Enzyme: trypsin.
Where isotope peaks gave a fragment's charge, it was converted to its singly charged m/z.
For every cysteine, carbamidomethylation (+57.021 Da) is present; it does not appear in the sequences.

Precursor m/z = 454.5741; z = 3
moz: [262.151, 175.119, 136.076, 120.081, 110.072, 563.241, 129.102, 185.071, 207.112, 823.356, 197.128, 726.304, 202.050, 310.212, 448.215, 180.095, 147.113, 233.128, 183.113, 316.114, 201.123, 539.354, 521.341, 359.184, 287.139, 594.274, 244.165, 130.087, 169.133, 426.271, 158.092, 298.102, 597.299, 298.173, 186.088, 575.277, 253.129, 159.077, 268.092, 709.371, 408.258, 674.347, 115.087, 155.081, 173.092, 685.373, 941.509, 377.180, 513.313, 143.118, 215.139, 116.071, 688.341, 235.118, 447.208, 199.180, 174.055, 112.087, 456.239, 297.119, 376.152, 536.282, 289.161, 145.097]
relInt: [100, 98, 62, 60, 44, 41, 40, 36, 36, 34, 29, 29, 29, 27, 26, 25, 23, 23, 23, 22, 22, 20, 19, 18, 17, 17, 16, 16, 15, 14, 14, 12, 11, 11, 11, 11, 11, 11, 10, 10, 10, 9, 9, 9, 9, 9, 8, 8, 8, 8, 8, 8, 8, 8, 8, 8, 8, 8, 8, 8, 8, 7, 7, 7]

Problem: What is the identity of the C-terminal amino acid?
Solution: Residue: arginine (R).

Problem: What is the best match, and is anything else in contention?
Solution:
- KTPVLPYDADSR, 0.99

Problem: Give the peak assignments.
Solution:
175.119 y1
262.151 y2
377.180 y3
448.215 y4
563.241 y5
726.304 y6
823.356 y7
426.271 b4
539.354 b5
158.092 y1-NH3
408.258 b4-H2O
521.341 b5-H2O
298.173 int(TPV)
310.212 int(PVL)
376.152 int(PYD)
112.087 immonium R-NH3
136.076 immonium Y

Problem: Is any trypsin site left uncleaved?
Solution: Yes, 1: after K1.